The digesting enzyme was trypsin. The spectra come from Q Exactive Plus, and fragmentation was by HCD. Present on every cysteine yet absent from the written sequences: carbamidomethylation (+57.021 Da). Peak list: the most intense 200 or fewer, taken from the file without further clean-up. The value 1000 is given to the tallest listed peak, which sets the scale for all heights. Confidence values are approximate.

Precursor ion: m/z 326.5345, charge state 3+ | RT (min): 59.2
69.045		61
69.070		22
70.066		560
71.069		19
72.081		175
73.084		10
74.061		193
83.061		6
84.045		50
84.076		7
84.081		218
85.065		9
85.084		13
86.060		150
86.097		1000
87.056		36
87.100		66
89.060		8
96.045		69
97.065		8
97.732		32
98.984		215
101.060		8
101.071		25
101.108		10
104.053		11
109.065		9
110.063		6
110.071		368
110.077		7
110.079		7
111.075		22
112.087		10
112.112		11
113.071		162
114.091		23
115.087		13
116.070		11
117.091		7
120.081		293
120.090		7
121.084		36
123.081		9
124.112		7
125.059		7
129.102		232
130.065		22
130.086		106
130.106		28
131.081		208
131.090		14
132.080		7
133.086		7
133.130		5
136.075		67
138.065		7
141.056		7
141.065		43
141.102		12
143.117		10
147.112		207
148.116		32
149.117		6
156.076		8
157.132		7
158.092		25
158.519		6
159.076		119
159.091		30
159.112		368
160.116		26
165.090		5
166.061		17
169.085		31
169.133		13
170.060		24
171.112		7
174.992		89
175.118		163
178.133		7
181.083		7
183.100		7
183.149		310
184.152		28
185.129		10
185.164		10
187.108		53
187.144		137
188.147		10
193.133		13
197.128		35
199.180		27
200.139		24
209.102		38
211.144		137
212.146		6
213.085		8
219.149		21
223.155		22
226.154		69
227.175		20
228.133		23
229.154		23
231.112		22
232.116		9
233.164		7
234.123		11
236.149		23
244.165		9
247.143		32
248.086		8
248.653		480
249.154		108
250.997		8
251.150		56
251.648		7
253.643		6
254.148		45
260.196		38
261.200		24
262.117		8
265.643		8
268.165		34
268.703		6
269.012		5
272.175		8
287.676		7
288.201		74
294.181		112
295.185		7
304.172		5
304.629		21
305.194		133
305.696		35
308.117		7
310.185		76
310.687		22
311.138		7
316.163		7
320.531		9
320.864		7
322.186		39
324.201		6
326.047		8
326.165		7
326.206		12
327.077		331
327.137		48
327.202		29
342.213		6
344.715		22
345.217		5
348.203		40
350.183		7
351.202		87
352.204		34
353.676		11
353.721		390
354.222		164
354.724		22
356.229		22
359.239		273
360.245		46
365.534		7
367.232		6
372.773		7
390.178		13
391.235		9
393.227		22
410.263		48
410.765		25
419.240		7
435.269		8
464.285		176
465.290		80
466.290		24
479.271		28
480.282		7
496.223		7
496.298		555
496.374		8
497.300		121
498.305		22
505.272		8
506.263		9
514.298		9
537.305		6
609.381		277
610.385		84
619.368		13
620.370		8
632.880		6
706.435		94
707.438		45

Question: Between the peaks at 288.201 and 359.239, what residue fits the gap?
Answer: Spacing 71.038 -> alanine (A), residue mass 71.037.

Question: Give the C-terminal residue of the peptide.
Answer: Arginine [R].

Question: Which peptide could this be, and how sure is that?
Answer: GTLPLHALR
How sure: 99%
Competing matches: none

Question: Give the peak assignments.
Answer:
* 70.066 = immonium P
* 71.069 = immonium P 13C
* 74.061 = immonium T
* 86.097 = immonium L/I
* 87.100 = immonium L/I 13C
* 110.071 = immonium H
* 111.075 = immonium H 13C
* 112.087 = immonium R-17
* 131.081 = a2
* 141.065 = b2-18
* 157.132 = internal-AL-28
* 158.092 = y1-17
* 159.076 = b2
* 175.118 = y1
* 183.149 = internal-LP-28
* 184.152 = internal-LP-28 13C
* 185.129 = internal-AL
* 209.102 = internal-HA
* 211.144 = internal-LP
* 212.146 = internal-LP 13C
* 223.155 = internal-LH-28
* 236.149 = y6(3+)
* 244.165 = a3
* 248.653 = y4(2+)
* 249.154 = y4(2+) 13C
* 251.150 = internal-LH
* 254.148 = b3-18
* 288.201 = y2
* 305.194 = y5(2+)
* 305.696 = y5(2+) 13C
* 320.531 = p-18(3+)
* 320.864 = p-18(3+) 13C
* 322.186 = internal-LHA
* 342.213 = y3-17
* 348.203 = internal-PLH
* 351.202 = b4-18
* 352.204 = b4-18 13C
* 353.721 = y6(2+)
* 354.222 = y6(2+) 13C
* 354.724 = y6(2+) 13C2
* 359.239 = y3
* 360.245 = y3 13C
* 410.263 = y7(2+)
* 410.765 = y7(2+) 13C
* 419.240 = internal-PLHA
* 435.269 = internal-LHAL
* 464.285 = b5-18
* 465.290 = b5-18 13C
* 466.290 = b5-18 13C2
* 479.271 = y4-17
* 496.298 = y4
* 497.300 = y4 13C
* 498.305 = y4 13C2
* 609.381 = y5
* 610.385 = y5 13C
* 706.435 = y6
* 707.438 = y6 13C